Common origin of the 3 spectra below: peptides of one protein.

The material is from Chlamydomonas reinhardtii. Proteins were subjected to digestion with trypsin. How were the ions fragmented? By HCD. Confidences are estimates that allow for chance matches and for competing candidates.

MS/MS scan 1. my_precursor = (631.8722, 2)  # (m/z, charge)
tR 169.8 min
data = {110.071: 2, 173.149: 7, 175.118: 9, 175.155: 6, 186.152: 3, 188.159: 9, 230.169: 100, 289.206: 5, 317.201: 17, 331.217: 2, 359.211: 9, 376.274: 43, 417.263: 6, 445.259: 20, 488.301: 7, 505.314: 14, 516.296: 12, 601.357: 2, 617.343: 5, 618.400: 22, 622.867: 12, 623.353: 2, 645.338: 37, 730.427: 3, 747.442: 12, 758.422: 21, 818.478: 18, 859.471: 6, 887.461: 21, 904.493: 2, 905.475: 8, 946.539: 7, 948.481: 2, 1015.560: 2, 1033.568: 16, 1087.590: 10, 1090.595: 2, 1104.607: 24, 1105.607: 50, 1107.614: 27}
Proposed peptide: [+229.1629]-SQAELEK[+229.1629]
Confidence: secure
Peak labels: 376.274 = y1; 505.314 = y2; 618.400 = y3; 747.442 = y4; 818.478 = y5; 946.539 = y6; 317.201 = b1; 445.259 = b2; 516.296 = b3; 645.338 = b4; 758.422 = b5; 887.461 = b6; 289.206 = a1; 417.263 = a2; 488.301 = a3; 617.343 = a4; 730.427 = a5; 859.471 = a6; 622.867 = prec-H2O++; 623.353 = prec-NH3++; 230.169 = intact tag

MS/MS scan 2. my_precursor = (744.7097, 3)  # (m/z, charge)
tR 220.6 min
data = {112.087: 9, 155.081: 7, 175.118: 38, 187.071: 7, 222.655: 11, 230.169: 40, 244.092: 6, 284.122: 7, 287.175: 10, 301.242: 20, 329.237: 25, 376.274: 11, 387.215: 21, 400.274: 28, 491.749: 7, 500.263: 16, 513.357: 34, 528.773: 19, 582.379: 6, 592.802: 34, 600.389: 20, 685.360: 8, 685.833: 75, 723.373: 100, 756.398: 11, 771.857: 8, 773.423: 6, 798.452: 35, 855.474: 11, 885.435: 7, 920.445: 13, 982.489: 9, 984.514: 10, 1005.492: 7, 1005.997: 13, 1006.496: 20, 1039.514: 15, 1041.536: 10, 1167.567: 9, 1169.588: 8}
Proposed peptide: [+229.1629]-VALSM[+15.9949]DGEGAGPEAEELRR
Confidence: secure
Peak labels: 175.118 = y1; 222.655 = y3++; 287.175 = y4++; 773.423 = y6; 387.215 = y6++; 500.263 = y8++; 528.773 = y9++; 592.802 = y11++; 685.833 = y13++; 329.237 = b1; 400.274 = b2; 513.357 = b3; 600.389 = b4; 685.360 = y5-NH3; 756.398 = y6-NH3; 885.435 = y7-NH3; 982.489 = y8-NH3; 491.749 = y8-NH3++; 1039.514 = y9-NH3; 1167.567 = y11-NH3; 582.379 = b4-H2O; 798.452 = b6-CH4SO; 855.474 = b7-CH4SO; 984.514 = b8-CH4SO; 1041.536 = b9-CH4SO; 1169.588 = b11-CH4SO; 301.242 = a1; 723.373 = prec-CH4SO+++; 155.081 = internal GP; 187.071 = internal GE; 244.092 = internal GEG; 284.122 = internal GPE; 112.087 = imm. R-NH3; 230.169 = intact tag

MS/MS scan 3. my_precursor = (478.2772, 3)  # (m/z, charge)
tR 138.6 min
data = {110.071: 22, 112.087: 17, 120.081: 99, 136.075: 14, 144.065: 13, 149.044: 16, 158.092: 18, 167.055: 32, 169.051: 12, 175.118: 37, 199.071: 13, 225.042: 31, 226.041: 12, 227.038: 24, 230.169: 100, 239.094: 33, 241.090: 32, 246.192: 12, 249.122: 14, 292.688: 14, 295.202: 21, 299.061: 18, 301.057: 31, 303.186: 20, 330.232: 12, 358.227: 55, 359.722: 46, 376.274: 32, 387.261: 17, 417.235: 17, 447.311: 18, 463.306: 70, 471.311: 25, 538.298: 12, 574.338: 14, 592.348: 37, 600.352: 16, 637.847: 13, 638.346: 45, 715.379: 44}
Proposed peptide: [+229.1629]-QLEDEK[+229.1629]GR
Confidence: secure
Peak labels: 175.118 = y1; 295.202 = y3++; 359.722 = y4++; 417.235 = y5++; 538.298 = y7++; 358.227 = b1; 471.311 = b2; 600.352 = b3; 715.379 = b4; 158.092 = y1-NH3; 330.232 = a1; 112.087 = imm. R-NH3; 230.169 = intact tag

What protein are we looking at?
WW domain-containing protein (CHLRE_06g278234v5, A0A2K3DP80).

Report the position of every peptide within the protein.
VALSMDGEGAGPEAEELRR (588-606), QLEDEKGR (800-807), SQAELEK (827-833).

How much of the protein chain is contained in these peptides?
Of the 1079 residues in the protein, the peptides cover 34, or 3%.